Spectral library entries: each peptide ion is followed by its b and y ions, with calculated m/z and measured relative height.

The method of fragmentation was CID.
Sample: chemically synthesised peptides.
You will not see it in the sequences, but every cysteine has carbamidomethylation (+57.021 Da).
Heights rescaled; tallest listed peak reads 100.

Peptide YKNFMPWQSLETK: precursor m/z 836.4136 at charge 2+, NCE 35
292.166 6 b2
406.208 4 b3
484.228 1 b7^2+
490.287 2 y4
553.277 5 b4
577.319 6 y5
591.774 1 b9^2+
684.317 29 b5
690.834 1 y11^2+
705.378 4 y6
754.882 5 y12^2+
763.361 1 b12^2+
781.370 2 b6
891.457 3 y7
967.449 2 b7
988.510 100 y8
1095.508 4 b8
1119.550 25 y9
1182.540 1 b9
1266.619 13 y10
1295.624 2 b10
1380.662 27 y11
1424.667 7 b11
1525.714 1 b12

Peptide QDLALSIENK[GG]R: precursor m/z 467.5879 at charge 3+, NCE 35
175.119 5 y1
209.132 1 y2^2+
244.093 4 b2
266.154 6 y3^2+
330.675 14 y4^2+
357.177 4 b3
387.217 35 y5^2+
417.257 11 y2
428.214 2 b4
430.733 100 y6^2+
487.275 57 y7^2+
522.793 58 y8^2+
531.300 43 y3
541.298 3 b5
579.336 21 y9^2+
613.822 1 b10^2+
628.330 8 b6
636.849 5 y10^2+
660.342 56 y4
741.414 2 b7
773.426 6 y5
860.458 4 y6

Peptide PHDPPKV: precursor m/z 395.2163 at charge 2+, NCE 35
235.119 28 b2
246.181 2 y2
336.677 14 b6^2+
346.690 8 y6^2+
350.146 65 b3
440.287 100 y4
447.199 1 b4
544.251 5 b5
555.314 7 y5
672.346 2 b6

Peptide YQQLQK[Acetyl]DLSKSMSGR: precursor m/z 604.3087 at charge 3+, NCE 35
292.129 20 b2
319.172 3 y3
333.174 3 y6^2+
376.690 2 y7^2+
416.222 2 b6^2+
420.188 10 b3
433.232 5 y8^2+
450.213 4 y4
473.735 5 b7^2+
490.745 5 y9^2+
530.277 4 b8^2+
533.272 7 b4
537.245 7 y5
573.793 2 b9^2+
575.798 18 y10^2+
637.841 1 b10^2+
639.827 23 y11^2+
661.330 2 b5
665.340 2 y6
681.357 4 b11^2+
696.369 43 y12^2+
746.877 1 b12^2+
752.372 14 y7
760.398 100 y13^2+
790.393 1 b13^2+
818.904 2 b14^2+
824.428 5 y14^2+
831.436 2 b6
865.456 1 y8
946.463 2 b7
980.483 2 y9
1059.547 2 b8